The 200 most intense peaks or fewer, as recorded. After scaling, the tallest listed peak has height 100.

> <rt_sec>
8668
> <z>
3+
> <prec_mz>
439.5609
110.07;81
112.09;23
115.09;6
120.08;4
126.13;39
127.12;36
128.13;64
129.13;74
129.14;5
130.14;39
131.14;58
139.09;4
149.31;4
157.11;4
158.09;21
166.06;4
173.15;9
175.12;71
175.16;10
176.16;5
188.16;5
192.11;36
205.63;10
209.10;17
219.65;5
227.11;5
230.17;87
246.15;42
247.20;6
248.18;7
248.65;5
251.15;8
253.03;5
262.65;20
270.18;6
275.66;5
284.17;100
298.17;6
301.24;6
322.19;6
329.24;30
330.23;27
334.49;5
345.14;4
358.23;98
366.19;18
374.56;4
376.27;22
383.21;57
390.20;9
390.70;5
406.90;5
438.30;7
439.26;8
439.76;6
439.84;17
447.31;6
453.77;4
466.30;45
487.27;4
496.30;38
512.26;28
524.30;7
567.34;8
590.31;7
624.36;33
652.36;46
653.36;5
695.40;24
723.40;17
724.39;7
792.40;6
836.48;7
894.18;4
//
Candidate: (+229.16)-QPS(+79.97)AGALHAR (confidence 0.99)
Theoretical neutral mass: 1315.6601 Da; Mass error: +0.6 ppm; Share of listed intensity explained: 69%; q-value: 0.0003; From protein: RING-type domain-containing protein (CHLRE_15g639504v5, A0A2K3CWU2); Protein's organism: Chlamydomonas reinhardtii; Order not shown by the fragments: P2-A4
Matched peaks:
175.12 → y1
246.15 → y2
383.21 → y3
192.11 → y3(2+)
496.30 → y4
248.65 → y4(2+)
567.34 → y5
624.36 → y6
358.23 → b1
157.11 → y1-H2O
158.09 → y1-NH3
366.19 → y3-NH3
524.30 → b3-H3PO4
652.36 → b5-H3PO4
723.40 → b6-H3PO4
836.48 → b7-H3PO4
330.23 → a1
406.90 → parent-H3PO4(3+)
209.10 → int(HA)
251.15 → int(LH)
322.19 → int(ALH)
110.07 → imm(H)
112.09 → imm(R-NH3)
230.17 → whole tag
126.13 → reporter
127.12 → reporter
128.13 → reporter
129.13 → reporter
129.14 → reporter
130.14 → reporter
131.14 → reporter
653.36 → b5-H3PO4+i
724.39 → b6-H3PO4+i

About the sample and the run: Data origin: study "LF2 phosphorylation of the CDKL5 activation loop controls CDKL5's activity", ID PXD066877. Sample species: Chlamydomonas reinhardtii. Sample details: method: TMT 6-plex, Q Exactive Plus. Cleavage enzyme: trypsin. Fragmented using HCD.